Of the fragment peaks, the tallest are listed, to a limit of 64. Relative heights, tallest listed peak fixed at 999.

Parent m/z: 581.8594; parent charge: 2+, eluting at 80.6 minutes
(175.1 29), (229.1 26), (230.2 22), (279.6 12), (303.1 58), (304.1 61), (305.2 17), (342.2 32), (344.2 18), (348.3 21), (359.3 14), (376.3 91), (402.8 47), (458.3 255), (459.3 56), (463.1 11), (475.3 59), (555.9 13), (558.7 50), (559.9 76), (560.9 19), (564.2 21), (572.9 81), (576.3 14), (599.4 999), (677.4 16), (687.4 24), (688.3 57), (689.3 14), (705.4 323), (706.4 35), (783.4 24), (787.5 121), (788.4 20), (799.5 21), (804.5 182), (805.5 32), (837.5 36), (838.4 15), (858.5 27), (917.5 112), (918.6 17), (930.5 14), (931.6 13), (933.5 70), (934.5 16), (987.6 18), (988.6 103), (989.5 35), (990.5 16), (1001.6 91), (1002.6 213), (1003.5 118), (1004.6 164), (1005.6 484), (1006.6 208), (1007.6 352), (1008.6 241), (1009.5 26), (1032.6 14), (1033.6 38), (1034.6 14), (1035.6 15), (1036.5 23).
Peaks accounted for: 175.1 is y1, 359.3 is y3, 458.3 is y4, 787.5 is y7, 376.3 is b1, 475.3 is b2, 705.4 is b4, 804.5 is b5, 917.5 is b6, 988.6 is b7, 229.1 is y2-NH3, 342.2 is y3-NH3, 687.4 is b4-H2O, 348.3 is a1, 572.9 is prec-H2O(2+), 459.3 is y4 isotope, 706.4 is b4 isotope, 788.4 is y7 isotope, 805.5 is b5 isotope, 918.6 is b6 isotope, 989.5 is b7 isotope
Putative IDs:
- [+304.2071]-AVTEVLAR: 0.99
Elemental formula: C45[13C]7H92N12[15N]2O15; Monoisotopic mass: 1161.7042 Da; Matched intensity: 31%; Backbone bonds with an ion: 6 of 7; Observed mass: 1161.704 Da; Residues whose order the peaks leave open: T3-E4

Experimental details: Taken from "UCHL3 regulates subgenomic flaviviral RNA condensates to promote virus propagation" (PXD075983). Species: Homo sapiens. Digestion was done with trypsin. Spectra were acquired by CID fragmentation; the instrument was Q Exactive HF. The fragment scans are low resolution (about ±0.5 m/z).